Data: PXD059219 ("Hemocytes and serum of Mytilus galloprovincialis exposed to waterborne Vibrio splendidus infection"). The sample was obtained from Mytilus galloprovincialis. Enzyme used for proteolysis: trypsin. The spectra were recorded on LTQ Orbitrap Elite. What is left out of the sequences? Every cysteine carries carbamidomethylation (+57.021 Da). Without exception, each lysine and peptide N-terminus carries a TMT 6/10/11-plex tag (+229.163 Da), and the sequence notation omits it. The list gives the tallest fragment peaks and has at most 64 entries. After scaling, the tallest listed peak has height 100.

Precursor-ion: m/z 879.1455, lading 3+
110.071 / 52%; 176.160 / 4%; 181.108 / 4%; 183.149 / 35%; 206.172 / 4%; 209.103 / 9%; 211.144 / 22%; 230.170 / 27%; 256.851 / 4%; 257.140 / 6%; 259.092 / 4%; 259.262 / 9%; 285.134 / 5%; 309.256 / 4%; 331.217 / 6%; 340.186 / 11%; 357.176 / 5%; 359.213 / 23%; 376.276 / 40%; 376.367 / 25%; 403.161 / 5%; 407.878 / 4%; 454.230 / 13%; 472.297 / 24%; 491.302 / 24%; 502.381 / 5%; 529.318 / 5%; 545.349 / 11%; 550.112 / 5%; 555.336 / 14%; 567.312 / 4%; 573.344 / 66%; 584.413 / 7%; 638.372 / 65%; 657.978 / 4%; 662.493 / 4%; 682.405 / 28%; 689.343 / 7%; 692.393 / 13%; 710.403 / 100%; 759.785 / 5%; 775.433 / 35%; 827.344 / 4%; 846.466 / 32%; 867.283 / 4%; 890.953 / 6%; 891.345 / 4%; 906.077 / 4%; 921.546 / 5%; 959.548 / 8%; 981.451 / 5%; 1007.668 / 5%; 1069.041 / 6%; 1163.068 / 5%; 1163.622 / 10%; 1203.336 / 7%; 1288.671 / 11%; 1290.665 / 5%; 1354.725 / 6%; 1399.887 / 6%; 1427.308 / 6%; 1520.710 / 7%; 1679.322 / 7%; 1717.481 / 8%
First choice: ELTHPIENIAAEEIAHFDK
Confidence: 99%
Next best: none in contention
Modified residues: only the fixed ones
Molecular formula: C113[13C]8H189N27[15N]2O36
Precursor error: +3.3 ppm
Explained intensity: 78%
Bond coverage: 12 of 18
Specificity: one end was not made by the enzyme
Residues the ladder does not order: P5-N8, I9-A10, A11-E13
Ions assigned:
376.276 → y1+ +K
491.302 → y2+ +D
638.372 → y3+ +F
775.433 → y4+ +H
846.466 → y5+ +A
959.548 → y6+ +I
1288.671 → y9+ +AEE
359.213 → b1+ +E
472.297 → b2+ +L
573.344 → b3+ +T
710.403 → b4+ +H
1163.622 → b8+
555.336 → b3-H2O+
692.393 → b4-H2O+
331.217 → a1+
545.349 → a3+
682.405 → a4+
181.108 → int AH-CO
183.149 → int PI-CO
209.103 → int AH
211.144 → int PI
257.140 → int HF-CO
259.092 → int EE
285.134 → int HF
340.186 → int PIE
357.176 → int IEN
454.230 → int PIEN
567.312 → int PIENI
110.071 → Imm-H
230.170 → cleaved tag